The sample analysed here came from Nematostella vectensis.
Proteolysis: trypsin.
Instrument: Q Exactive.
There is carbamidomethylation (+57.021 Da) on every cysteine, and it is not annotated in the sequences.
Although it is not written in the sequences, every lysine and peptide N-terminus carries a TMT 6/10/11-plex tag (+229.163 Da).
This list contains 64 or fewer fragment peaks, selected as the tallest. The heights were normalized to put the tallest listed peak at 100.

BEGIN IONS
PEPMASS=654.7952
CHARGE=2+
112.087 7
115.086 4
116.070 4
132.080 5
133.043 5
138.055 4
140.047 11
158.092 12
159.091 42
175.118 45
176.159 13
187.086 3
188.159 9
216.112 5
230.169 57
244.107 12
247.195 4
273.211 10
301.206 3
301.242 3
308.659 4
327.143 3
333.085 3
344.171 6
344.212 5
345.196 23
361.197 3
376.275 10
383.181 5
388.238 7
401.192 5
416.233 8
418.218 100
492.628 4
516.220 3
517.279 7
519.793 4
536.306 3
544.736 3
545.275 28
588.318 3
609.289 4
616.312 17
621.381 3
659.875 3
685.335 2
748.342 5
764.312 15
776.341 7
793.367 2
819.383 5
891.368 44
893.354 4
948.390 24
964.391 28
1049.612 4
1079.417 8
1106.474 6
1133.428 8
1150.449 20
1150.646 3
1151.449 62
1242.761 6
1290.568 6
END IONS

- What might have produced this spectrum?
  DAEACDGWR
How sure: very strong, 99%

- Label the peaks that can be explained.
  112.087: Imm-R-NH3 | 133.043: Imm-C(cam) | 158.092: y1-NH3 | 159.091: Imm-W | 175.118: y1 | 216.112: int. GW-CO | 230.169: cleaved tag | 244.107: int. GW | 333.085: int. CDG | 344.171: y2-NH3 | 345.196: b1 | 361.197: y2 | 388.238: a2 | 401.192: y3-NH3 | 416.233: b2 | 418.218: y3 | 516.220: y4-NH3 | 517.279: a3 | 545.275: b3 | 588.318: a4 | 616.312: b4 | 748.342: a5 | 764.312: y6 | 776.341: b5 | 891.368: b6 | 893.354: y7 | 948.390: b7 | 964.391: y8